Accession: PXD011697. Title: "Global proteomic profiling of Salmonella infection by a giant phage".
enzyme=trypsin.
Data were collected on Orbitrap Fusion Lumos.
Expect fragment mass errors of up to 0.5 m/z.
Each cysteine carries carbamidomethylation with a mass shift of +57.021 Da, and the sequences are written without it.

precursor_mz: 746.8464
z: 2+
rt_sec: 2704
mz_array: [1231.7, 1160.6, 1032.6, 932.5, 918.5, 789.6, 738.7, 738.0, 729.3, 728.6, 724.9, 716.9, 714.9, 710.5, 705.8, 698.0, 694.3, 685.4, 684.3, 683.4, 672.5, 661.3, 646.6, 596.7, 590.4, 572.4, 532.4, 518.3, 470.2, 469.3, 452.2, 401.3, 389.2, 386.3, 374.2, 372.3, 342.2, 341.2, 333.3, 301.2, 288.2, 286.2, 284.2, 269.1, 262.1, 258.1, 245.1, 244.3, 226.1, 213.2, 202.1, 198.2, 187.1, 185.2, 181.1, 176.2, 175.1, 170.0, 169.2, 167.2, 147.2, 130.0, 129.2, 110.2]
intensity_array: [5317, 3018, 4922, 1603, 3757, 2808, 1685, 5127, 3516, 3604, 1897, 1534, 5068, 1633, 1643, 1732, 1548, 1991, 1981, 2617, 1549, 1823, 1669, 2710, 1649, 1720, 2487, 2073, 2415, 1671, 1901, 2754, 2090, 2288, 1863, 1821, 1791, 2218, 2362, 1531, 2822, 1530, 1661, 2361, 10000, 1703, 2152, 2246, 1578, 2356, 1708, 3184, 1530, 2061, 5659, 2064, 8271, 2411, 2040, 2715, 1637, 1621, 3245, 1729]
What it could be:
#1 NM[+15.9949]AQNEQEMLIR [0.99]
Chemical formula: C59H101N19O22S2 | Calculated mass: 1491.6810 Da | Precursor error: -1.8 ppm | Share of listed intensity explained: 33% | Bonds covered: 10 of 11 | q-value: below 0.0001 | Measured neutral mass: 1491.678 Da
Annotation: 175.1 (y1); 262.1 (b2); 288.2 (y2); 333.3 (b3); 401.3 (y3); 532.4 (y4); 661.3 (y5); 738.0 (precursor-H2O^2); 789.6 (y6); 918.5 (y7); 1032.6 (y8); 1160.6 (y9); 1231.7 (y10)